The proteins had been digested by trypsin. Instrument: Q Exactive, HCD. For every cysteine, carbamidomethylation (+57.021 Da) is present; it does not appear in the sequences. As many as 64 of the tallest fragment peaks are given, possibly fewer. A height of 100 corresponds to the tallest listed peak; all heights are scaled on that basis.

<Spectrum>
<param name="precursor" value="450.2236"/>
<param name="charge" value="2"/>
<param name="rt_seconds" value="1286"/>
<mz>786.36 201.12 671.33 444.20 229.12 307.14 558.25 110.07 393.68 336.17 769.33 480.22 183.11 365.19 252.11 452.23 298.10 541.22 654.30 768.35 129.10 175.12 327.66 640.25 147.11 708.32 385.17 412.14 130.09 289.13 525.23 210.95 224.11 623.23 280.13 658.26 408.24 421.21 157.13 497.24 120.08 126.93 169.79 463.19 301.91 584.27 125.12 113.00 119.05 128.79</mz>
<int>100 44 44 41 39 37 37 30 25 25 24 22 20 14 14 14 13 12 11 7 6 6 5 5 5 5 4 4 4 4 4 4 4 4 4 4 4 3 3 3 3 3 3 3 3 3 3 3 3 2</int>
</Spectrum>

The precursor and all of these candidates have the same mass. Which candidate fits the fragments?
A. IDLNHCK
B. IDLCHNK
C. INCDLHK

IDLNHCK, listed as A. In terms of matched b and y ions, the counts are 9 for A, 7 for B and 3 for C.

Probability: 99%
Peaks accounted for: 147.11 y1 | 307.14 y2 | 444.20 y3 | 558.25 y4 | 671.33 y5 | 336.17 y5++ | 786.36 y6 | 393.68 y6++ | 229.12 b2 | 129.10 y1-H2O | 130.09 y1-NH3 | 289.13 y2-H2O | 541.22 y4-NH3 | 654.30 y5-NH3 | 327.66 y5-NH3++ | 768.35 y6-H2O | 769.33 y6-NH3 | 385.17 y6-NH3++ | 201.12 a2 | 252.11 NH internal | 298.10 HC internal | 365.19 LNH internal | 412.14 NHC internal | 110.07 imm. H